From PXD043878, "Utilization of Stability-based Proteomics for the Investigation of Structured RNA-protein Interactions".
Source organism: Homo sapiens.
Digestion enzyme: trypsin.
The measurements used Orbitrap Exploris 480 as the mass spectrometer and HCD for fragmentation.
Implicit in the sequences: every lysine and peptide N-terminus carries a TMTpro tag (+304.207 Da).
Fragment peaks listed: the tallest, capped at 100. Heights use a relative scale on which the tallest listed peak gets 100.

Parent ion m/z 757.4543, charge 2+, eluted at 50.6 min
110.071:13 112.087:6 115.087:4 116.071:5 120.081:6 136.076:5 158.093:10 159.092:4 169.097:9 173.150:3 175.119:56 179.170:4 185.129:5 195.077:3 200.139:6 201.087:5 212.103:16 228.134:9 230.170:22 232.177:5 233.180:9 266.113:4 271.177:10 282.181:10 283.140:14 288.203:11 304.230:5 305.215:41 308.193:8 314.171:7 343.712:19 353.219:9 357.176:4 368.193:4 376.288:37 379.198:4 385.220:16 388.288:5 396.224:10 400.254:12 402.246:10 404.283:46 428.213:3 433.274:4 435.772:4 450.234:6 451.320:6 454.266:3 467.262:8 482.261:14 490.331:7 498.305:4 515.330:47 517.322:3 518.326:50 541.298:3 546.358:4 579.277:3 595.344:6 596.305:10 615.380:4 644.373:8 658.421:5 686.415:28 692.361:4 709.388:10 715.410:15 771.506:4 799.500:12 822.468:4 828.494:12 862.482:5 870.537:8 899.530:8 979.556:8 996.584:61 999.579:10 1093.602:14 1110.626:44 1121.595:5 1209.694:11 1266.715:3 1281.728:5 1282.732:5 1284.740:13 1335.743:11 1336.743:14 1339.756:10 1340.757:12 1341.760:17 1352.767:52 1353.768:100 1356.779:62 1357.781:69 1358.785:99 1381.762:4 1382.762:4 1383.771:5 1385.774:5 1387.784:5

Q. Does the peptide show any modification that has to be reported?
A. None to report.

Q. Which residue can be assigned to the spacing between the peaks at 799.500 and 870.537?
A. Observed difference: 71.037. Matching residue: alanine (A). Residue mass: 71.037.

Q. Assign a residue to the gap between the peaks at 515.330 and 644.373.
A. A residue mass of 129.043, that of glutamate (E), matches the observed gap of 129.043.

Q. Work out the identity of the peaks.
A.
ion	m/z
y1 +R	175.119
y2 +L	288.203
y3 +N	402.246
y4 +L	515.330
y5 +E	644.373
y6 +A	715.410
y7 +L	828.494
y8 +A	899.530
y9 +P	996.584
y10 +N	1110.626
b1 +V	404.283
b2 +N	518.326
b3 +P	615.380
b4 +A	686.415
b5 +L	799.500
b6 +A	870.537
b7 +E	999.579
y1-NH3	158.093
y2-NH3	271.177
y3-NH3	385.220
y4-NH3	498.305
y9-NH3	979.556
y10-NH3	1093.602
a1	376.288
a2	490.331
a4	658.421
a5	771.506
internal PAL	282.181
internal NPA	283.140
internal LAE	314.171
internal PALA	353.219
internal ELN	357.176
internal NPAL	396.224
internal AELN	428.213
internal PALAE	482.261
internal PALAEL	595.344
imm(R-NH3)	112.087
cleaved tag	305.215

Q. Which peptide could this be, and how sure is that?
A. VNPALAELNLR
Conf.: secure
Close rivals: none in contention

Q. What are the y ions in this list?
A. y1, y2, y3, y4, y5, y6, y7, y8, y9 and y10.

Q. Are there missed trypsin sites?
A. None present.

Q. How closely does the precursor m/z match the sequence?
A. The deviation from the calculated m/z of 757.4547 is -0.5 ppm.